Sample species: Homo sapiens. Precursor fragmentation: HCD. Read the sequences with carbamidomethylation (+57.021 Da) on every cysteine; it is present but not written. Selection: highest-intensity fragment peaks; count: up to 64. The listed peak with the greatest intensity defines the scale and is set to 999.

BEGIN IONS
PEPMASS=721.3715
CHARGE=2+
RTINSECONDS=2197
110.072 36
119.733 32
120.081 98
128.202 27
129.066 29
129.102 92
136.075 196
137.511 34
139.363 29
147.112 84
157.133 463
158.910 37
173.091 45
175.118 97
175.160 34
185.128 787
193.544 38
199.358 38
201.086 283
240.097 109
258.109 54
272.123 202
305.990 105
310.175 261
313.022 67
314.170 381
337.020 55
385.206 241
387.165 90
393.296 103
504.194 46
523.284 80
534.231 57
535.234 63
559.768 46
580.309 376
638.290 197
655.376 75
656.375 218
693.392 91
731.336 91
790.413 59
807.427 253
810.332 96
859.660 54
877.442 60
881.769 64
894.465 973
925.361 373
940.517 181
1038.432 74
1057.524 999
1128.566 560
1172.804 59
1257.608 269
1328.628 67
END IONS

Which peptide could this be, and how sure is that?
  LAEAYSNLGNVYK 0.99

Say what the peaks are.
1057.524 [y_9]; 894.465 [y_8]; 185.128 [b_2]; 1128.566 [y_10]; 157.133 [a_2]; 314.170 [b_3]; 580.309 [y_5]; 201.086 [internal AE]; 1257.608 [y_11]; 310.175 [y_2]; 807.427 [y_7]; 385.206 [b_4]; 272.123 [internal AEA]; 136.075 [Imm-Y]; 129.102 [y_1-H2O]; 731.336 [b_7-H2O]; 693.392 [y_6]; 147.112 [y_1]; 523.284 [y_4]; 877.442 [y_8-NH3]; 790.413 [y_7-NH3]; 173.091 [internal AE-CO]